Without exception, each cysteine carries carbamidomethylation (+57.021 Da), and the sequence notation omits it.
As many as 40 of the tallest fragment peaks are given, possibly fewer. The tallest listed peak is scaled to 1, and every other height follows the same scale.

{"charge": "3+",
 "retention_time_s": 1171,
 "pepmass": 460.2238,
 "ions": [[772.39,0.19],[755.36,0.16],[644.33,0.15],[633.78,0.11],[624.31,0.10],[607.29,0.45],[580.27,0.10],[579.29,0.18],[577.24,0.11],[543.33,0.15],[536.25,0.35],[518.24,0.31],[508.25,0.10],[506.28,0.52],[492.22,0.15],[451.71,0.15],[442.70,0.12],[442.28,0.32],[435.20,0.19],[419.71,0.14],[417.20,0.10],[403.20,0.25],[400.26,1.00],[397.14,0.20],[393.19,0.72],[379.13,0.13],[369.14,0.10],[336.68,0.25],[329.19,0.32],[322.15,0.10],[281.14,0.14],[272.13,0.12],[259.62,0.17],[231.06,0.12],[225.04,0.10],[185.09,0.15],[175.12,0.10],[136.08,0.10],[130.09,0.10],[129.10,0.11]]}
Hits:
- RDYTAQEDPGVK, probability 0.99
PTMs: none
Chemical formula: C58H91N17O22
Calculated mass: 1377.6525 Da
Precursor mass error: -2.1 ppm
Bonds covered: 6 of 11
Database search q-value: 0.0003
Observed mass: 1377.650 Da
Peaks accounted for:
y1-H2O+	129.10
y1-NH3+	130.09
immonium Y	136.08
b4-H2O++	259.62
b2+	272.13
y4+	400.26
b3-H2O+	417.20
b3+	435.20
b4-H2O+	518.24
b4+	536.25
a5+	579.29
b5+	607.29
y6+	644.33
y7-NH3+	755.36
y7+	772.39

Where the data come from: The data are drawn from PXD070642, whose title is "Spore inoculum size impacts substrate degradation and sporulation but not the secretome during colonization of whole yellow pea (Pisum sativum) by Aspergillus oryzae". The study covers Lathyrus oleraceus and Aspergillus oryzae RIB40. Sample details: material: aqueous extract of colonized pea; time: 7 days; medium: whole yellow pea (solid-state fermentation). Proteins were subjected to digestion with trypsin. The mass spectrometer was Orbitrap Exploris 480.